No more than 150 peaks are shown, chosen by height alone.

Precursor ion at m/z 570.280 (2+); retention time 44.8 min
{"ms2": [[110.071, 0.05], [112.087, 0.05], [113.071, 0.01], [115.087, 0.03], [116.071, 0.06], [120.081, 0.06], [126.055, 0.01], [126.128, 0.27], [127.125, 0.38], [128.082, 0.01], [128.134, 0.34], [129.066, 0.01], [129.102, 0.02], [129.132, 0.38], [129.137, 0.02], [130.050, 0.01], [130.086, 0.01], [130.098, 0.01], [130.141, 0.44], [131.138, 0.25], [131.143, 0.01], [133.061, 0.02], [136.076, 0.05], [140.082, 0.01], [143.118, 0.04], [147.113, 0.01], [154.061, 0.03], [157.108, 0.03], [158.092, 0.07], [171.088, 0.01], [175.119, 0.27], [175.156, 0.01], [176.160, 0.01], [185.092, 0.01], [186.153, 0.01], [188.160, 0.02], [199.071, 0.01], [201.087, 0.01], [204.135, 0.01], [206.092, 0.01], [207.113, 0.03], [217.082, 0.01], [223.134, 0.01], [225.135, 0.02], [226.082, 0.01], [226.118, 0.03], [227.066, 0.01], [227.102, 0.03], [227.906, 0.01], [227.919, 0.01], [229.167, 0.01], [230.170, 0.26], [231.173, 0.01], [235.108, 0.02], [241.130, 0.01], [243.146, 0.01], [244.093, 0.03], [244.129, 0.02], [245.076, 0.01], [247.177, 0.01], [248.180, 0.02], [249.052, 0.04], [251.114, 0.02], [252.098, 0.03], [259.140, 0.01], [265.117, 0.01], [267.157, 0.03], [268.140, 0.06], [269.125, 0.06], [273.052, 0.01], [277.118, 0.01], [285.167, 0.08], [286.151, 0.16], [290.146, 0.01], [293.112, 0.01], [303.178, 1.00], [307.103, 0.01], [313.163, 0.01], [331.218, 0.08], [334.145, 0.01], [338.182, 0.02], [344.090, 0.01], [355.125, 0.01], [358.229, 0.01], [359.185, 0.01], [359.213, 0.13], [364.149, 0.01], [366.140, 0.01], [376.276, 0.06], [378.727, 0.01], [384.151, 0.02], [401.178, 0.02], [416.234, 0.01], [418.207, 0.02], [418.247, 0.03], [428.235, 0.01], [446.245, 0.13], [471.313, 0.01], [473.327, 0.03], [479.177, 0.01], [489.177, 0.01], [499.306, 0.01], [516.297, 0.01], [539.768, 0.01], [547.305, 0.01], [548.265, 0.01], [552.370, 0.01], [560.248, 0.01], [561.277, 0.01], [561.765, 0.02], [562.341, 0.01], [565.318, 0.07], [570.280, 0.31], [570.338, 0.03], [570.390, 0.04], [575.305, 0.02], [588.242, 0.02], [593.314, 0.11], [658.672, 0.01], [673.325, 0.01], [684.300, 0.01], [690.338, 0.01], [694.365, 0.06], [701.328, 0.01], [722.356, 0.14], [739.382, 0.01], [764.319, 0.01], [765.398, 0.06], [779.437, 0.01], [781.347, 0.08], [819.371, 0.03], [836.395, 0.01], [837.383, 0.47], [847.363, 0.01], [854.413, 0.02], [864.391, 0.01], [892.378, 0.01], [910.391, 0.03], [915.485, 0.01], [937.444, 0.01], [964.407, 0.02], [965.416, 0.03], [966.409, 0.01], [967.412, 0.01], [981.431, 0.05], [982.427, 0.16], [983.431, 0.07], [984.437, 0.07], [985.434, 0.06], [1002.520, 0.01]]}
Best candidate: (+229.16)-ESFEDQR
Confidence: 99%
Modifications: a TMT 6/10/11-plex tag on the N-terminus | Formula: C45[13C]4H75N12[15N]O18 | Share of listed intensity explained: 74% | Bond coverage: 6 of 6 | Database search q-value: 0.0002 | Observed mass: 1138.545 Da | Order not shown by the fragments: none
Annotation:
175.119,y1
303.178,y2
418.207,y3
781.347,y6
359.213,b1
446.245,b2
593.314,b3
722.356,b4
837.383,b5
157.108,y1-H2O
158.092,y1-NH3
285.167,y2-H2O
286.151,y2-NH3
401.178,y3-NH3
764.319,y6-NH3
428.235,b2-H2O
575.305,b3-H2O
819.371,b5-H2O
331.218,a1
418.247,a2
565.318,a3
694.365,a4
561.277,p-H2O++
561.765,p-NH3++
570.280,p++
207.113,int SF-CO
217.082,int ED-CO
227.066,int ED-H2O
235.108,int SF
244.093,int DQ
245.076,int ED
277.118,int FE
364.149,int SFE
479.177,int SFED
112.087,R-NH3 immonium
120.081,F immonium
230.170,tag ion
126.128,reporter
127.125,reporter
128.134,reporter
129.132,reporter
129.137,reporter
130.141,reporter
131.138,reporter
131.143,reporter
231.173,tag ion 13C

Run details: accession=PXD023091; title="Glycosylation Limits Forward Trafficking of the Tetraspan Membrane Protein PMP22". Biological source: Homo sapiens. Recorded for this sample: strain: HEK293; material: cell lysate; treatment: anti-myc co-immunoprecipitation (PMP22 bait); extract: anti-myc immunoprecipitate; method: TMT 6-plex, MudPIT LC-MS/MS. Cleavage enzyme: trypsin. Fragmentation by HCD.